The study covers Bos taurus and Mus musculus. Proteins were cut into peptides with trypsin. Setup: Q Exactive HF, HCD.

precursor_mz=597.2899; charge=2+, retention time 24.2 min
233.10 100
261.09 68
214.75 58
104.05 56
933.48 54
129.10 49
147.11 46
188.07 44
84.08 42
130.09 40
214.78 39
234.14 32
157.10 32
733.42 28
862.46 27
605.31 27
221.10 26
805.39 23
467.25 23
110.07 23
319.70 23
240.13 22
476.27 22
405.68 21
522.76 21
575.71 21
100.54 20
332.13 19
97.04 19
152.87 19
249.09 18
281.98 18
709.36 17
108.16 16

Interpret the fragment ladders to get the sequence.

The precursor appears at m/z 597.2899 with charge 2+; its neutral mass is 1192.565 Da.

y series, read from the C-terminus, starting from water plus a proton (19.018):
y1 147.11: +128.09 = K
y2 234.14: +87.03 = S
y4 476.27: +242.13 = a gap (could be E + L/I, or K + N, in either order)
y5 605.31: +129.04 = E
y6 733.42: +128.11 = K
y7 862.46: +129.04 = E
y8 933.48: +71.02 = A
From: last y ion; to: whole peptide (MH+); difference: 260.09 = a gap (could be E + M, in either order)

b-ion series, N-terminus onward, starting at 1.007 (a proton):
b2 261.09: +260.08 = a gap (could be E + M, in either order)
b3 332.13: +71.04 = A

That gives {260.08}AEKE{242.13}SK; these steps do not settle the rest.

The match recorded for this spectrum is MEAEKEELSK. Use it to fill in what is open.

ME accounts for the 260.08 gap (calc. 260.083).
EL accounts for the 242.13 gap (calc. 242.127).
Peptide mass: 1192.565 Da (calculated).

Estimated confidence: very high
Ions assigned: a2 233.10, b2 261.09, immonium M 104.05, y8 933.48, y1-H2O 129.10, y1 147.11, immonium K-NH3 84.08, y1-NH3 130.09, y2 234.14, y6 733.42, y7 862.46, y5 605.31, y8^2 467.25, y4 476.27, y9-H2O^2 522.76, b3 332.13